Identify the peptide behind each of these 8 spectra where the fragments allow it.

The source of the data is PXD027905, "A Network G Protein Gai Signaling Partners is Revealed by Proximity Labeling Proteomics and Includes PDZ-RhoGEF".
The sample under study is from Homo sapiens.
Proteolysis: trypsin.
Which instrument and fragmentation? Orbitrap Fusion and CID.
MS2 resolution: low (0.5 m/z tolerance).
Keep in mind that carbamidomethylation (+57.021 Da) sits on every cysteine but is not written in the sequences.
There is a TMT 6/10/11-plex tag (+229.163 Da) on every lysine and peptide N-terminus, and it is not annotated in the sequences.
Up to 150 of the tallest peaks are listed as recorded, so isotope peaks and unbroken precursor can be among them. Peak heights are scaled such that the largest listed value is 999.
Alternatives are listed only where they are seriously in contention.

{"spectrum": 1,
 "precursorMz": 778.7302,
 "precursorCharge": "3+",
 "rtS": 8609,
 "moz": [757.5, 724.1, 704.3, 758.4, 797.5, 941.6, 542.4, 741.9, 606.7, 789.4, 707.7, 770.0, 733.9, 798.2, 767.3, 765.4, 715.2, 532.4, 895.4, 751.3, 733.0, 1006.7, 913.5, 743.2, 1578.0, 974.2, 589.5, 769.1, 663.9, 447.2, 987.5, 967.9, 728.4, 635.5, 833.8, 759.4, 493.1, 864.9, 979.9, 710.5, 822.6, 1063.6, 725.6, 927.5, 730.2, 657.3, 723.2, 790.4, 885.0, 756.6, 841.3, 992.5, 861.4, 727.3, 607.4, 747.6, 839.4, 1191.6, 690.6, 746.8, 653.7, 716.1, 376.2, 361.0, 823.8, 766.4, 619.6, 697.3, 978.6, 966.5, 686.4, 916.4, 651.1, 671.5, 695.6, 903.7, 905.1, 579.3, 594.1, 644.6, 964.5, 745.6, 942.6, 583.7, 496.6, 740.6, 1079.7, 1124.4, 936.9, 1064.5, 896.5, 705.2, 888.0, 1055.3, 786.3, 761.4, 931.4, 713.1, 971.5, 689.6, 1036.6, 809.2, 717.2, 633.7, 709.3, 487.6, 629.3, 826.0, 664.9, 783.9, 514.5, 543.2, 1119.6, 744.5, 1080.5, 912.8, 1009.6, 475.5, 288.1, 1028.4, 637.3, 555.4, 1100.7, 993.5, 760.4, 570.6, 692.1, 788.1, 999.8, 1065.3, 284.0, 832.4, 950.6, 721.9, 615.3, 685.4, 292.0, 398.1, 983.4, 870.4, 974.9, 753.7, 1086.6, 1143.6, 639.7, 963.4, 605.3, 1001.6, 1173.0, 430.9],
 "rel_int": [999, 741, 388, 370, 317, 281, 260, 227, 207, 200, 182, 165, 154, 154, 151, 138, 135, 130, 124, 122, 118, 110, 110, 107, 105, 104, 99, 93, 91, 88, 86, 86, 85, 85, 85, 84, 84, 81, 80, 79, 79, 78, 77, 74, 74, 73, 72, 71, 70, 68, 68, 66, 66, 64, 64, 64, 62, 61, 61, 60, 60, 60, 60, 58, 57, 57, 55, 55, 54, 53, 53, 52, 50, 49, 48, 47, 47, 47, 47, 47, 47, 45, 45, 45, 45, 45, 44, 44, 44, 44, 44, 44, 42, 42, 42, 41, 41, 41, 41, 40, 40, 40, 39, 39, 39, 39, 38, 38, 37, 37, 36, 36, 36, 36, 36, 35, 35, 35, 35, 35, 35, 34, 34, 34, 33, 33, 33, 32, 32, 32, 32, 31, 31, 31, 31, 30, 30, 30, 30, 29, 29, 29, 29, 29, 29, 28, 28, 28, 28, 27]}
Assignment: GVGVFGDMAQDTGIPADIWR
Match confidence: 0.99
Molecular formula: C101[13C]4H161N26[15N]O31S | Theoretical neutral mass: 2333.1677 Da | Error: +0.5 ppm | Share of listed intensity explained: 33%
Marked peaks: 532.4 b9^2; 542.4 b4; 543.2 b4+i; 589.5 y4; 689.6 b5; 704.3 b12^2; 724.1 b13-H2O^2; 728.4 b6-H2O or y13-H2O^2; 733.0 b13^2; 757.5 y6; 758.4 y6+i; 789.4 b14^2; 927.5 y8; 987.5 b18^2; 992.5 b8; 993.5 b8+i; 1063.6 b9; 1064.5 b9+i; 1143.6 y10; 1191.6 b10; 1578.0 b14

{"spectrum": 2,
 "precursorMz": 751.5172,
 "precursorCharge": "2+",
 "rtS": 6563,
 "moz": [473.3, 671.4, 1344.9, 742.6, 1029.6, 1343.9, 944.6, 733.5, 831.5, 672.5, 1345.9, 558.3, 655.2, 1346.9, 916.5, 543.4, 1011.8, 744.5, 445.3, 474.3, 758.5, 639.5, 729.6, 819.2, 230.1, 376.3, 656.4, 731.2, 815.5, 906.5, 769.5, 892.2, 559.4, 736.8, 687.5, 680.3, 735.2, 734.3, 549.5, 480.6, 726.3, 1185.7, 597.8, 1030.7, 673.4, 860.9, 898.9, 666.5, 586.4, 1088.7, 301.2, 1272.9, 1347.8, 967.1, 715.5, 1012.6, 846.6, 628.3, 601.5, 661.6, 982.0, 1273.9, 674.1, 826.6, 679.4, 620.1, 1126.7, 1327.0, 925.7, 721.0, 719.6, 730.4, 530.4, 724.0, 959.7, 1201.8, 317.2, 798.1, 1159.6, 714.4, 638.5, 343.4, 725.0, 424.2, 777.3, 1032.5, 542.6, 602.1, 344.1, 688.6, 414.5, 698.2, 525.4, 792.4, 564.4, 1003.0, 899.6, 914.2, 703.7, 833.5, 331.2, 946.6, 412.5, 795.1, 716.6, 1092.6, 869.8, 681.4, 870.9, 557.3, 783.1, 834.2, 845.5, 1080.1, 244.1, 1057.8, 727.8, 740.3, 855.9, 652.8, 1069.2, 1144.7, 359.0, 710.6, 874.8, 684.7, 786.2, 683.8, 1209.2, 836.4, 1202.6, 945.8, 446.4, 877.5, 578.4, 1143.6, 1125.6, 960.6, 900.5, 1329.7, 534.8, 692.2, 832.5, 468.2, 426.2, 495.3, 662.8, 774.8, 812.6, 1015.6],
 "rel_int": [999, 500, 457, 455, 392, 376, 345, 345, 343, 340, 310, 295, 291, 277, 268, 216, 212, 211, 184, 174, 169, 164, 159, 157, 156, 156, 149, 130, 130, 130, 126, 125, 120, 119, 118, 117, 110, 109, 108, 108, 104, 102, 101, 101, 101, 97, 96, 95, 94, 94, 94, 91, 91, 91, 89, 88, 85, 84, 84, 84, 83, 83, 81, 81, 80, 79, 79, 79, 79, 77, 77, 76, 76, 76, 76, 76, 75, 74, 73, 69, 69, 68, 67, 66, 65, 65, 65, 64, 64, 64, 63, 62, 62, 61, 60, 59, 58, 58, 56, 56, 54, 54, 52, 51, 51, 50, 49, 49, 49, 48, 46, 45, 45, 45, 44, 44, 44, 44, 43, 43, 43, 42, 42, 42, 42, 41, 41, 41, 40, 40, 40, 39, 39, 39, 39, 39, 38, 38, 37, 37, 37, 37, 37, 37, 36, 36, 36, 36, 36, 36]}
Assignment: ALELLKK
Match confidence: 0.35
Also possible: AIELLKK - 0.35; ALELIKK - 0.15
Mass alone cannot separate the I and L versions.
Marked peaks (first sequence): 301.2 b1; 376.3 y1; 480.6 y4^2; 525.4 b3-H2O; 543.4 b3; 601.5 y6^2; 715.5 y2-H2O; 733.5 y2; 742.6 precursor-H2O^2; 769.5 b5; 846.6 y3; 959.7 y4; 960.6 y4+i; 1088.7 y5; 1126.7 b6; 1201.8 y6

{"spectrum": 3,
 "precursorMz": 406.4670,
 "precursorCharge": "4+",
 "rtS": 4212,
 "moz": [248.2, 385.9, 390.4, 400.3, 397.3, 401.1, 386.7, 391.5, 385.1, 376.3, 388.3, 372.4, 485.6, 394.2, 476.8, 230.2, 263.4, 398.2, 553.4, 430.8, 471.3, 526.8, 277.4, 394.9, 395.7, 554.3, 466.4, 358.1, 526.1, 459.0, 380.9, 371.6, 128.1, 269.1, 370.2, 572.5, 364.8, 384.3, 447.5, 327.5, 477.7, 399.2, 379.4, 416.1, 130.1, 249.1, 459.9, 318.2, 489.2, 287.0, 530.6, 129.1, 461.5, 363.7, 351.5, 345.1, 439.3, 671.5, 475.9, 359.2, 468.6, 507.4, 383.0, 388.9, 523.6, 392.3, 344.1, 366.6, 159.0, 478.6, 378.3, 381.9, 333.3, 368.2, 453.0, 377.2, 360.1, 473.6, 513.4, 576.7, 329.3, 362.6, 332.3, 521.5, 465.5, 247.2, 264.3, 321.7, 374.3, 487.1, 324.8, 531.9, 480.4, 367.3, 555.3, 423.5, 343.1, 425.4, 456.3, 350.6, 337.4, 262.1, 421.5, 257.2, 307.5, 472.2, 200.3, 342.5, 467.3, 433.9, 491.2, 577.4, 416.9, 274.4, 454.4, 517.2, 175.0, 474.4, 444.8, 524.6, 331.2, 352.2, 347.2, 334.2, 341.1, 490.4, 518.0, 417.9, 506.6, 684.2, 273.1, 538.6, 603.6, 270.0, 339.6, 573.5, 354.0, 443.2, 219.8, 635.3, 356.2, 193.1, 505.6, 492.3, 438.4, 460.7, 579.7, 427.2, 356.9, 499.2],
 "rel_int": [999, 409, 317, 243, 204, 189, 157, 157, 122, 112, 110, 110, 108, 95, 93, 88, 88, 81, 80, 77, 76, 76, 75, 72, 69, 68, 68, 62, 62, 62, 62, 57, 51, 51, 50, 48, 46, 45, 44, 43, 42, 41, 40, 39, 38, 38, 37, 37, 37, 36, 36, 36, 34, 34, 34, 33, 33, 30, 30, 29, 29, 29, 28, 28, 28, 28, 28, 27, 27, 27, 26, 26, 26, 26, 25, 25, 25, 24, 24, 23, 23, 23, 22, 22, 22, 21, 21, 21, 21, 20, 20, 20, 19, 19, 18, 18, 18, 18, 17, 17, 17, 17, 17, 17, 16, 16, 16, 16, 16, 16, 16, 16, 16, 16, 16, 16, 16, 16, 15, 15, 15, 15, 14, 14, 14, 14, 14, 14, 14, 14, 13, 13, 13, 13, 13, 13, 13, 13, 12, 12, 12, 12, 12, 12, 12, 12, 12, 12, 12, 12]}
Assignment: QLTVMHMPGHSR
Match confidence: 0.90
Molecular formula: C66[13C]4H116N21[15N]O18S2 | Theoretical neutral mass: 1621.8384 Da | Error: +0.3 ppm | Share of listed intensity explained: 7%
Marked peaks: 358.1 b1; 385.1 y10^3; 471.3 b2; 472.2 b2+i; 476.8 y8^2; 553.4 y5; 671.5 b4

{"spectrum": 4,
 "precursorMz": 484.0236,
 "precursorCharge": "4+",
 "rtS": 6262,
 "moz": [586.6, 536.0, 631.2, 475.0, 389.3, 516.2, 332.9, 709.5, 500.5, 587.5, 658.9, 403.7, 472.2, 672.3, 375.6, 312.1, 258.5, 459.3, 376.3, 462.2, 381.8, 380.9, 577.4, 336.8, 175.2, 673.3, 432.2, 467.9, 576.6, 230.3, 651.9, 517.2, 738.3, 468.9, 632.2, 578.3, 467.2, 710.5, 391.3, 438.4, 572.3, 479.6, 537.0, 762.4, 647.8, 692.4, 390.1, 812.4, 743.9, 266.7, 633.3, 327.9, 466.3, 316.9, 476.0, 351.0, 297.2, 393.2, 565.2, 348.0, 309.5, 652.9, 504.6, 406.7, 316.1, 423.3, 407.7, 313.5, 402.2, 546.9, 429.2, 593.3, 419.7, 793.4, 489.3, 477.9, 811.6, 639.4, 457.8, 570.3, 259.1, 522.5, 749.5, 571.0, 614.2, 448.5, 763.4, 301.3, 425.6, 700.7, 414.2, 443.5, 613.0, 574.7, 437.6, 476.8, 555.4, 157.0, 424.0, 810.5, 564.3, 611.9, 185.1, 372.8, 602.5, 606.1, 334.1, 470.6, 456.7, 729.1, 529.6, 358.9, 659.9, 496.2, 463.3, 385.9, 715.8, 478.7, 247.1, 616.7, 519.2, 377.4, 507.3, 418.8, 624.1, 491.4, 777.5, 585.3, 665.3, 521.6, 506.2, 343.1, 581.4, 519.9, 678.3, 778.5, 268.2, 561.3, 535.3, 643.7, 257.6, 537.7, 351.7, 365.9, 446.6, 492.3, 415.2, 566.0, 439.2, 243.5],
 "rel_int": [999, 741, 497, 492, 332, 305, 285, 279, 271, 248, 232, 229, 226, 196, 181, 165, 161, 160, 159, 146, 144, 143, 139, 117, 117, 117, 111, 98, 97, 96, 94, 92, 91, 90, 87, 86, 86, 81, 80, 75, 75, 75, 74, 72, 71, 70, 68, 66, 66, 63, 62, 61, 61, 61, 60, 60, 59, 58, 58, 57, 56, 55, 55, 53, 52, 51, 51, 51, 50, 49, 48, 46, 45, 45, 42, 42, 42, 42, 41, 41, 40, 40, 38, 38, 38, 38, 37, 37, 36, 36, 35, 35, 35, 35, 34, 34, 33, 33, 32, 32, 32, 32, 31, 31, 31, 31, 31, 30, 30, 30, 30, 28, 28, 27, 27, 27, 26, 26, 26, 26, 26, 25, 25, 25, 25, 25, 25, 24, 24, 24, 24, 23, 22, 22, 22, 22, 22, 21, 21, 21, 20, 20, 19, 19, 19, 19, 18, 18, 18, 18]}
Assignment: LKELGATMDGFHR
Match confidence: 0.99
Molecular formula: C80[13C]8H143N21[15N]2O23S | Theoretical neutral mass: 1932.0657 Da | Error: -0.2 ppm | Share of listed intensity explained: 37%
Marked peaks: 175.2 y1; 230.3 y3^2; 312.1 y2; 381.8 y6^2; 432.2 y7^2; 459.3 y3; 467.9 y8^2; 500.5 b5^2; 516.2 y4; 517.2 y4+i; 536.0 b6^2; 577.4 b7-H2O^2; 586.6 b7^2; 631.2 y5; 632.2 y5+i; 651.9 b8^2; 709.5 b9^2; 738.3 b10^2; 762.4 y6; 763.4 y6+i

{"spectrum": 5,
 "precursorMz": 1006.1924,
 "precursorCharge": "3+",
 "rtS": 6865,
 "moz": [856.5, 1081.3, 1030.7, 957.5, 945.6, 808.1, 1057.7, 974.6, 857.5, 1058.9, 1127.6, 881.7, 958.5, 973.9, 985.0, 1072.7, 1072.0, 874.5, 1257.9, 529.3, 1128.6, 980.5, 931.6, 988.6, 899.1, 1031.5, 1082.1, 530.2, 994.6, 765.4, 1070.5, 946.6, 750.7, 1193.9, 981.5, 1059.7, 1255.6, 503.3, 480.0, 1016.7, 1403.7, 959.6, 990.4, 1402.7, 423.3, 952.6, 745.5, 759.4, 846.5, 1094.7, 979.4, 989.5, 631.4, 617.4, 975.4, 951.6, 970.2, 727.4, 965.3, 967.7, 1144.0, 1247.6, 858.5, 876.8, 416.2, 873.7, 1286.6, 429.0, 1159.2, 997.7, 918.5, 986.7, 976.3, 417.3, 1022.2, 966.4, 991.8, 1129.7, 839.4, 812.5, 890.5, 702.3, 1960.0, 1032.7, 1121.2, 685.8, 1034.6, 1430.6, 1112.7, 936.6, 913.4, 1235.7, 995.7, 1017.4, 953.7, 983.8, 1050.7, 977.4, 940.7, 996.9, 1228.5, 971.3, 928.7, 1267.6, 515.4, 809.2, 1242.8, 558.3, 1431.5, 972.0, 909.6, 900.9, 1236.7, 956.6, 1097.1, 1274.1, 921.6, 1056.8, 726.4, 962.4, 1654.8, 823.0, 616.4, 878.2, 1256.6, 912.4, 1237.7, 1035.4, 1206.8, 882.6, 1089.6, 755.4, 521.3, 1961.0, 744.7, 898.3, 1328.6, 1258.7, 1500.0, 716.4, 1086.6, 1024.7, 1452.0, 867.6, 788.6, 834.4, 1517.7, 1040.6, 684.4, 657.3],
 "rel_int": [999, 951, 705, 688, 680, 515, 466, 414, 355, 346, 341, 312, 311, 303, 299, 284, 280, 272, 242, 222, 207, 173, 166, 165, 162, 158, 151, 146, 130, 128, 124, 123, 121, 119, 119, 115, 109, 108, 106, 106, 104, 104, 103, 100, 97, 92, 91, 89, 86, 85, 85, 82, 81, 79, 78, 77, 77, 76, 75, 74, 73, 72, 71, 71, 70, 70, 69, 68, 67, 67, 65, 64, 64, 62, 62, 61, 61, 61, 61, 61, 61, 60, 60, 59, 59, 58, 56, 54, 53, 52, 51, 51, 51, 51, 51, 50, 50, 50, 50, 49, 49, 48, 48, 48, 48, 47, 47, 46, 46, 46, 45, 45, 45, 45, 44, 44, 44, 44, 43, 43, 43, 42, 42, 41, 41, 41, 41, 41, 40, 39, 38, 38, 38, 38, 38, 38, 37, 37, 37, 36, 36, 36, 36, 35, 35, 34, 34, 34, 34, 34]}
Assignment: KEELVPSEEDFQGITPGAQGPSSR
Match confidence: 0.99
Molecular formula: C125[13C]8H212N32[15N]2O45 | Theoretical neutral mass: 3015.5555 Da | Error: -0.0 ppm | Share of listed intensity explained: 50%
Marked peaks: 423.3 b3^2; 480.0 b4^2; 503.3 y5; 529.3 b5^2; 631.4 y6; 684.4 y7-H2O; 716.4 b2; 750.7 b9^2 or y15-H2O^2; 759.4 y8; 808.1 b10^2; 856.5 y9; 857.5 y9+i; 881.7 b11^2; 945.6 b12^2; 957.5 y10; 958.5 y10+i; 973.9 b13^2; 980.5 y19^2; 1030.7 b14^2; 1057.7 b5; 1070.5 y11; 1081.3 b15^2; 1086.6 y21^2; 1127.6 y12; 1128.6 y12+i; 1193.9 b18^2; 1255.6 y13; 1256.6 y13+i; 1257.9 b19^2; 1402.7 y14; 1403.7 y14+i; 1517.7 y15; 1960.0 y19; 1961.0 y19+i

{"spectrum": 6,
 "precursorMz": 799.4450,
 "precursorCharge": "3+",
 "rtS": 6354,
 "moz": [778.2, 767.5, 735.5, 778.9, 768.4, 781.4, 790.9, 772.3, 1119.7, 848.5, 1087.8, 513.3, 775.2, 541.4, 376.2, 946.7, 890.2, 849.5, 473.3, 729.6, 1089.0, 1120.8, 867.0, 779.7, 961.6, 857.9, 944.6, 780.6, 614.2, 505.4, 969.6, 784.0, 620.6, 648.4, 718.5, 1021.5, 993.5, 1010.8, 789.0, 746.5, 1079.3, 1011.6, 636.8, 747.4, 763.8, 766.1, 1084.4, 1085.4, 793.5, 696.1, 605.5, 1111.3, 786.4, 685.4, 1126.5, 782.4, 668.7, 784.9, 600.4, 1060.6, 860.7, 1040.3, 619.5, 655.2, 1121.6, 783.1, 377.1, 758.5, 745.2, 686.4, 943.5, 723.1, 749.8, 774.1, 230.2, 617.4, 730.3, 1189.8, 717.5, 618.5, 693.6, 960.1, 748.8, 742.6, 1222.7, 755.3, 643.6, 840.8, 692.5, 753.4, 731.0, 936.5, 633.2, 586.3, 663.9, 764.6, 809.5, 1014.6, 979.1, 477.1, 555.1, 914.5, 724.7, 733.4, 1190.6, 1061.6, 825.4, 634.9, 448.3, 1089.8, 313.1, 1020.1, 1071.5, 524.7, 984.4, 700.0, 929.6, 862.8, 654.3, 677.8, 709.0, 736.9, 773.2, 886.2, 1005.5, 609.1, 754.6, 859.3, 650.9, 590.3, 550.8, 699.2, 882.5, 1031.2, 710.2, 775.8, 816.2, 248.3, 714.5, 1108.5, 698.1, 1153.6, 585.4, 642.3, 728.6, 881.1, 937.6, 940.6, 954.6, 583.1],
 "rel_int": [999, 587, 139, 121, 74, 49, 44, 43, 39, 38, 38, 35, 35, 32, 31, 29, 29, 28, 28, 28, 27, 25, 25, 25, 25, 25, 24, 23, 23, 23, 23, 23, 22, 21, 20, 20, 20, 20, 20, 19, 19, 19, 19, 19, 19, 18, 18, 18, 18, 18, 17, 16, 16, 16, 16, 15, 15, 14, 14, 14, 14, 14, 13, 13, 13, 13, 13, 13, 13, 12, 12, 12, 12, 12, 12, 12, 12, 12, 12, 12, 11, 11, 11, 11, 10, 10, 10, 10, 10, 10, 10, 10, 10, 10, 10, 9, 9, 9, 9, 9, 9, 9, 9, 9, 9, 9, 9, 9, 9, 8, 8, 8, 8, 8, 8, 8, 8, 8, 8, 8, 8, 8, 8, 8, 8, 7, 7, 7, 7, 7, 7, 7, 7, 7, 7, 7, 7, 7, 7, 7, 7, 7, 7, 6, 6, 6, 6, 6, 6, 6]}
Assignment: M(ox)TGEEGKEVITEIEK
Match confidence: 0.90
Molecular formula: C95[13C]12H181N20[15N]3O35S | Theoretical neutral mass: 2395.3125 Da | Error: +0.3 ppm | Share of listed intensity explained: 6%
Marked peaks: 376.2 y1; 505.4 y2; 718.5 b9^2; 848.5 y5; 867.0 y11^2; 890.2 b12^2; 944.6 y6-NH3; 946.7 b13^2; 961.6 y6

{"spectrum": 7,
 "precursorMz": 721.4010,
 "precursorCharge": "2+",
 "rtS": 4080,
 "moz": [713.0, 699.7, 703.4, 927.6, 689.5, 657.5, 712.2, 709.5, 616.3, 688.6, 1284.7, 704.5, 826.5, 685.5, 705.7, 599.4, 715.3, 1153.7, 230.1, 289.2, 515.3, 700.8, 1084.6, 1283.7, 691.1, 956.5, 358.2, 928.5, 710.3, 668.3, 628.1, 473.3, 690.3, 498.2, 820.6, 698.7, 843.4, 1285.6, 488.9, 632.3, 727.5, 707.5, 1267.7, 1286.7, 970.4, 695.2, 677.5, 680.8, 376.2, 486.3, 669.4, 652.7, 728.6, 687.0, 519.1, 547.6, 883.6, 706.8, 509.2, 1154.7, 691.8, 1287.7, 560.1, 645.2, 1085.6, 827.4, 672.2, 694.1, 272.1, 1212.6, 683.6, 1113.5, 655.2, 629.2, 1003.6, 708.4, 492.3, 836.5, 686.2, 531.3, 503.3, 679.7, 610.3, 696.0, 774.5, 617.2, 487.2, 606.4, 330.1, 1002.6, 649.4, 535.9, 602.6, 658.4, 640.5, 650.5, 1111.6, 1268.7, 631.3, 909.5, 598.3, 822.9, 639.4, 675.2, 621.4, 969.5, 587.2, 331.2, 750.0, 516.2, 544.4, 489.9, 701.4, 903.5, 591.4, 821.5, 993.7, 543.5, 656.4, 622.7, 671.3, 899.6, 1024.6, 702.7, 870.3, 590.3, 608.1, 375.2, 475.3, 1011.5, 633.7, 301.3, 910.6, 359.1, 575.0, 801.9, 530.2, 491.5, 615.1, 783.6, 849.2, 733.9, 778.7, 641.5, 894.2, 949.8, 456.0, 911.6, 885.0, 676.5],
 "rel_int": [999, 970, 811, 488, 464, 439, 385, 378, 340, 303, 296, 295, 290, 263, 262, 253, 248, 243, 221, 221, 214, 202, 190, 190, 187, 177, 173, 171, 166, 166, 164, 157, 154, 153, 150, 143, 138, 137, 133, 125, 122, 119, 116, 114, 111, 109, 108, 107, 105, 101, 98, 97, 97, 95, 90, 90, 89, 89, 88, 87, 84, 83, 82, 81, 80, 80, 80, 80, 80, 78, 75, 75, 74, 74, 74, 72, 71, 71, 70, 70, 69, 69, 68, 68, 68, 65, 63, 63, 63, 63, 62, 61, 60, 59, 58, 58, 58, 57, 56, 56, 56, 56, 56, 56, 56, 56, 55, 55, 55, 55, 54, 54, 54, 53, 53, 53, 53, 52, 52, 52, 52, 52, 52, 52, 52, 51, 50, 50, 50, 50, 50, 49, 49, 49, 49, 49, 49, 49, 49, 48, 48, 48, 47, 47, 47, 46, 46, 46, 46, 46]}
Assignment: QQLQVTPENR
Match confidence: 0.99
Molecular formula: C58[13C]4H105N18[15N]O20 | Theoretical neutral mass: 1440.7888 Da | Error: -0.9 ppm | Share of listed intensity explained: 26%
Marked peaks: 272.1 y2-NH3; 289.2 y2; 358.2 b1 or y6^2; 486.3 b2; 515.3 y4; 516.2 y4+i; 598.3 y5-H2O; 599.4 b3; 616.3 y5; 617.2 y5+i; 709.5 b4-H2O; 712.2 precursor-H2O^2; 715.3 y6; 727.5 b4; 826.5 b5; 827.4 b5+i; 843.4 y7; 909.5 b6-H2O; 927.6 b6; 928.5 b6+i; 956.5 y8; 1024.6 b7; 1084.6 y9; 1085.6 y9+i; 1153.7 b8; 1154.7 b8+i; 1267.7 b9; 1268.7 b9+i

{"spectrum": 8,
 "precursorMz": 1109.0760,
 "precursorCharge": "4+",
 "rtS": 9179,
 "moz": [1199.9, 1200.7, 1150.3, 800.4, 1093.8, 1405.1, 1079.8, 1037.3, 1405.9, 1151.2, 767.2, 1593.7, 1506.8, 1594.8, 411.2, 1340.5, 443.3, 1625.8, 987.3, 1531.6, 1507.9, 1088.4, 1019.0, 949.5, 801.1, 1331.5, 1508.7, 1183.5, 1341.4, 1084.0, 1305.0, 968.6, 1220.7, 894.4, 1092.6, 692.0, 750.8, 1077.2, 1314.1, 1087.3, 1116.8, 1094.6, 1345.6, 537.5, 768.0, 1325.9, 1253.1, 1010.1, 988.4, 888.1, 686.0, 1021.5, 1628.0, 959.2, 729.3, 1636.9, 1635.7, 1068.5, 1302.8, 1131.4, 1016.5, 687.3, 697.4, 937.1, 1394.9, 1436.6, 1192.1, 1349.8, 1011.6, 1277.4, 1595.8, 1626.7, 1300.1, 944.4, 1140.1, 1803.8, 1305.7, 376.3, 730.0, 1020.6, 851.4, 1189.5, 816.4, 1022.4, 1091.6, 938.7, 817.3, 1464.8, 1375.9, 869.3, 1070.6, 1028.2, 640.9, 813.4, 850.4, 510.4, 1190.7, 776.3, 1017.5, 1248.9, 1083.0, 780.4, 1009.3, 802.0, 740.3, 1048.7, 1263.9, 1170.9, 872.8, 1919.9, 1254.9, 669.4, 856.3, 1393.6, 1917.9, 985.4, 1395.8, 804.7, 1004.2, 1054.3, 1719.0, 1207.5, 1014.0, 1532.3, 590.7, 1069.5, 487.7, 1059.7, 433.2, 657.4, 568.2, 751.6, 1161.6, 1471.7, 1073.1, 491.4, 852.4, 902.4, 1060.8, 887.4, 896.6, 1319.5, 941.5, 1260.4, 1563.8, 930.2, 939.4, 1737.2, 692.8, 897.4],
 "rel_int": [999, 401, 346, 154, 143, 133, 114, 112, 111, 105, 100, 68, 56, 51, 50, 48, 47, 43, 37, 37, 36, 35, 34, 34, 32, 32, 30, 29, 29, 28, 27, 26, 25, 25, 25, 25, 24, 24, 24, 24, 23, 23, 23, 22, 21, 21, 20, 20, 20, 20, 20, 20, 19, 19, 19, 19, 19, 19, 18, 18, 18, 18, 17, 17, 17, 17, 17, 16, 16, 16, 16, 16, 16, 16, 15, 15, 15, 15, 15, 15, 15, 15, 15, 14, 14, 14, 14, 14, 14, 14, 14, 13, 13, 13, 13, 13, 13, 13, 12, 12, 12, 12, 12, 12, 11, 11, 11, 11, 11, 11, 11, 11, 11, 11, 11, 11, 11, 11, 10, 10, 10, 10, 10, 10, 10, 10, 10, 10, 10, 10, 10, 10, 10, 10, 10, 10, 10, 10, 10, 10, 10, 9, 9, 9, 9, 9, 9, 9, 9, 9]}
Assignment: SPPGPHTAVLALEDEDDVLLVPLAEPGVWVAEAEDEPLLT
Match confidence: 0.90
Molecular formula: C198[13C]4H315N44[15N]O66 | Theoretical neutral mass: 4432.2780 Da | Error: -0.7 ppm | Share of listed intensity explained: 38%
Marked peaks: 443.3 y4; 537.5 b9^2; 1037.3 b18^2; 1093.8 b19^2; 1150.3 b20^2; 1199.9 b21^2; 1305.0 b23^2; 1340.5 b24^2; 1405.1 b25^2; 1531.6 b28^2; 1625.8 y15; 1626.7 y15+i